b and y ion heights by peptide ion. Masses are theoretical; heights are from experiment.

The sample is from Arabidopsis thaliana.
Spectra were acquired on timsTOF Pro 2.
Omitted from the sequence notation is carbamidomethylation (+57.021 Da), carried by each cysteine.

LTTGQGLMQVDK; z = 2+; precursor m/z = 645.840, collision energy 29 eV
1177.588,67 y(11)+ | 1076.541,37 y(10)+ | 975.493,68 y(9)+ | 930.471,19 b(9)+ | 918.471,26 y(8)+ | 790.413,80 y(7)+ | 671.372,36 b(7)+ | 620.307,79 y(5)+ | 558.288,37 b(6)+ | 501.267,50 b(5)+ |
489.267,100 y(4)+ | 361.208,76 y(3)+

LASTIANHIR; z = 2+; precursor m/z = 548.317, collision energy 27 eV
982.543,79 y(9)+ | 911.506,22 y(8)+ | 824.474,43 y(7)+ | 808.431,72 b(8)+ | 723.426,40 y(6)+ | 610.342,89 y(5)+ | 539.305,92 y(4)+ | 288.203,100 y(2)+

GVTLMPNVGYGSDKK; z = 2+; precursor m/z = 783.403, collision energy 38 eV
1195.578,63 y(11)+ | 1064.537,40 y(10)+ | 853.441,27 y(8)+ | 754.373,61 y(7)+ | 534.288,37 y(5)+ | 477.267,77 y(4)+ | 371.229,100 b(4)+

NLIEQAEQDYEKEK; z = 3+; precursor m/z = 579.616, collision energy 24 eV
939.442,34 y(7)+ | 755.357,82 y(12)++ | 698.815,52 y(11)++ | 696.356,4 y(5)+ | 634.294,100 y(10)++ | 533.293,47 y(4)+ | 341.218,46 b(3)+

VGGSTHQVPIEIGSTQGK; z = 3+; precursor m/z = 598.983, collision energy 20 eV
1105.564,44 b(11)+ | 1029.557,19 y(10)+ | 976.521,35 b(10)+ | 932.505,36 y(9)+ | 863.437,27 b(9)+ | 848.437,80 y(17)++ | 819.421,30 y(8)+ | 766.384,42 b(8)+ | 690.378,37 y(7)+ | 667.316,65 b(7)+ |
609.828,39 b(12)++ | 577.294,43 y(6)+ | 553.285,34 b(11)++ | 515.282,74 y(10)++ | 488.764,32 b(10)++ | 432.222,69 b(9)++ | 383.696,73 b(8)++ | 345.693,100 y(7)++ | 332.193,44 y(3)+

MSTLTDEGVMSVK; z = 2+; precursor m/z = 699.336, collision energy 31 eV
1266.625,46 y(12)+ | 1251.560,22 b(12)+ | 1179.593,57 y(11)+ | 1078.545,46 y(10)+ | 965.461,54 y(9)+ | 864.413,64 y(8)+ | 749.386,62 y(7)+ | 620.344,69 y(6)+ | 534.259,52 b(5)+ | 464.254,41 y(4)+ |
433.212,58 b(4)+ | 333.213,100 y(3)+

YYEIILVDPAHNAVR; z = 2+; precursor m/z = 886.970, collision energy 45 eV
1204.680,63 y(11)+ | 1091.596,50 y(10)+ | 978.512,65 y(9)+ | 879.443,58 y(8)+ | 795.429,77 b(6)+ | 764.416,71 y(7)+ | 682.345,16 b(5)+ | 667.363,52 y(6)+ | 569.261,94 b(4)+ | 459.267,73 y(4)+ |
456.177,73 b(3)+ | 327.134,100 b(2)+